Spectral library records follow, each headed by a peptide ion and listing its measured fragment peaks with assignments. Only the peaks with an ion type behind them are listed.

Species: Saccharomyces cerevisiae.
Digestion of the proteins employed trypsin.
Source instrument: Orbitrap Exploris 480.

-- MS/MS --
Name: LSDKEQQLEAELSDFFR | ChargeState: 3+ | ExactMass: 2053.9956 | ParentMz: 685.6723
1) pic 101.07 / 17 immonium Q
2) pic 102.05 / 25 immonium E
3) pic 120.08 / 17 immonium F
4) pic 173.09 / 12 int. EA-CO
5) pic 173.13 / 17 a2
6) pic 175.12 / 18 y1
7) pic 183.08 / 6 int. EA-H2O
8) pic 201.09 / 20 int. EA
9) pic 201.12 / 20 b2
10) pic 215.14 / 10 int. LE-CO
11) pic 240.10 / 5 int. EQ-H2O
12) pic 243.13 / 11 int. LE
13) pic 244.13 / 6 int. DK
14) pic 258.11 / 5 int. EQ
15) pic 322.19 / 8 y2
16) pic 351.18 / 5 b6++
17) pic 406.20 / 5 b7-H2O++
18) pic 406.69 / 13 b7-NH3++
19) pic 415.21 / 19 b7++
20) pic 444.24 / 5 b4
21) pic 452.23 / 5 y3-NH3
22) pic 463.24 / 6 b8-NH3++
23) pic 469.26 / 41 y3
24) pic 471.75 / 8 b8++
25) pic 536.27 / 9 b9++
26) pic 555.28 / 10 b5-H2O
27) pic 573.29 / 11 b5
28) pic 584.28 / 33 y4
29) pic 605.30 / 5 y10-NH3++
30) pic 671.31 / 100 y5
31) pic 701.35 / 24 b6
32) pic 767.38 / 6 y6-NH3
33) pic 784.40 / 82 y6
34) pic 811.39 / 5 b7-H2O
35) pic 812.38 / 19 b7-NH3
36) pic 829.40 / 51 b7
37) pic 895.43 / 11 y7-H2O
38) pic 913.44 / 47 y7
39) pic 942.48 / 15 b8
40) pic 984.48 / 89 y8
41) pic 1071.54 / 6 b9
42) pic 1095.51 / 13 y9-H2O
43) pic 1113.52 / 50 y9
44) pic 1142.57 / 7 b10
45) pic 1226.60 / 16 y10
46) pic 1271.61 / 7 b11
Chance of being right: 0.99

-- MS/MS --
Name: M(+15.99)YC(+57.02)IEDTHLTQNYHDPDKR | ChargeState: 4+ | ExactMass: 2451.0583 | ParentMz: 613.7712
1) pic 110.07 / 42 immonium H
2) pic 133.04 / 13 immonium C(cam)
3) pic 136.08 / 37 immonium Y
4) pic 175.12 / 25 y1
5) pic 215.14 / 11 int. LT
6) pic 239.11 / 12 int. TH
7) pic 253.09 / 11 int. HD
8) pic 258.15 / 12 y4++
9) pic 283.11 / 36 a2
10) pic 303.21 / 100 y2
11) pic 311.11 / 8 b2
12) pic 384.19 / 11 y6++
13) pic 465.17 / 11 int. HDPD
14) pic 471.14 / 11 b3
15) pic 498.26 / 7 y4-NH3
16) pic 508.58 / 10 y12+++
17) pic 515.29 / 56 y4
18) pic 542.26 / 11 y13+++
19) pic 597.77 / 33 precursor-CH4SO++++
20) pic 598.03 / 9 precursor-CH4SO++++ iso1
21) pic 623.63 / 13 y15+++
22) pic 630.33 / 17 y5
23) pic 637.30 / 15 y10++
24) pic 661.32 / 19 y16+++
25) pic 693.84 / 29 y11++
26) pic 714.66 / 14 y17+++
27) pic 767.38 / 13 y6
28) pic 812.90 / 12 y13++
29) pic 870.41 / 16 y14++
30) pic 930.43 / 10 y7
31) pic 934.94 / 12 y15++
32) pic 991.47 / 10 y16++
Chance of being right: 0.99